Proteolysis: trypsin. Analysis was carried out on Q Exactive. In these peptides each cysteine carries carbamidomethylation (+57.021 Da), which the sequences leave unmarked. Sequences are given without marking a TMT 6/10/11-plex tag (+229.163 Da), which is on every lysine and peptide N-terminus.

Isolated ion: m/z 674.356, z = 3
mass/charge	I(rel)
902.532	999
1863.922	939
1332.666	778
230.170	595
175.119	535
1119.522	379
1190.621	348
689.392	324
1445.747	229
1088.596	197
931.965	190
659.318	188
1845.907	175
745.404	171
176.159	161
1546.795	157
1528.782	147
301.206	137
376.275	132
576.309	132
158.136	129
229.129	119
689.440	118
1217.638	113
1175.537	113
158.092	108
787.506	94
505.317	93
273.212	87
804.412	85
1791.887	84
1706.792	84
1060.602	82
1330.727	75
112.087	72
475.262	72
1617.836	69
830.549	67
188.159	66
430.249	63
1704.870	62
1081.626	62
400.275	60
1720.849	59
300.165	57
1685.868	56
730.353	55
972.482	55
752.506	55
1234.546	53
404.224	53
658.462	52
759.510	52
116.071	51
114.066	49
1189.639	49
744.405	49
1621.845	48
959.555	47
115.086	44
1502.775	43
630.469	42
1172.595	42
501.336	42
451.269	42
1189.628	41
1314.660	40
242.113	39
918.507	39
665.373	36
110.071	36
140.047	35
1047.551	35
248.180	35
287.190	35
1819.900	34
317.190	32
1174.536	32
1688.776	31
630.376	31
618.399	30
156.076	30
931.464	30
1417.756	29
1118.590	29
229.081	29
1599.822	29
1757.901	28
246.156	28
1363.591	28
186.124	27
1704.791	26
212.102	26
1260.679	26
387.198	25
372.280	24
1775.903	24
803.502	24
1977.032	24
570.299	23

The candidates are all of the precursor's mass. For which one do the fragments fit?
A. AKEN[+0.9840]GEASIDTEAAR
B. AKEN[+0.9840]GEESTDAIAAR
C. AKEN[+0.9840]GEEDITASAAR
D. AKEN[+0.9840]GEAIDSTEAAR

AKEN[+0.9840]GEEDITASAAR, listed as C. Compare the matched b and y ions: 15 for A, 17 for B, 25 for C and 15 for D.

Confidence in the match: firm
Ions assigned:
immonium R-NH3 112.087
y(1)-NH3+ 158.092
y(1)+ 175.119
y(2)-NH3+ 229.129
intact tag 230.170
y(2)+ 246.156
a(1)+ 273.212
y(3)-NH3+ 300.165
b(1)+ 301.206
y(3)+ 317.190
y(4)-NH3+ 387.198
y(4)+ 404.224
y(5)+ 475.262
y(6)+ 576.309
a(2)+ 630.469
b(2)+ 658.462
y(7)+ 689.392
a(3)+ 759.510
b(3)+ 787.506
y(8)+ 804.412
b(4)+ 902.532
b(5)+ 959.555
a(6)+ 1060.602
b(6)+ 1088.596
y(11)+ 1119.522
a(7)+ 1189.639
b(7)+ 1217.638
y(12)+ 1234.546
b(8)-H2O+ 1314.660
b(8)+ 1332.666
y(13)+ 1363.591
a(9)+ 1417.756
b(9)+ 1445.747
b(10)-H2O+ 1528.782
b(10)+ 1546.795
b(11)-H2O+ 1599.822
b(11)+ 1617.836
b(12)+ 1704.870
y(14)+ 1720.849
b(13)-H2O+ 1757.901
b(13)+ 1775.903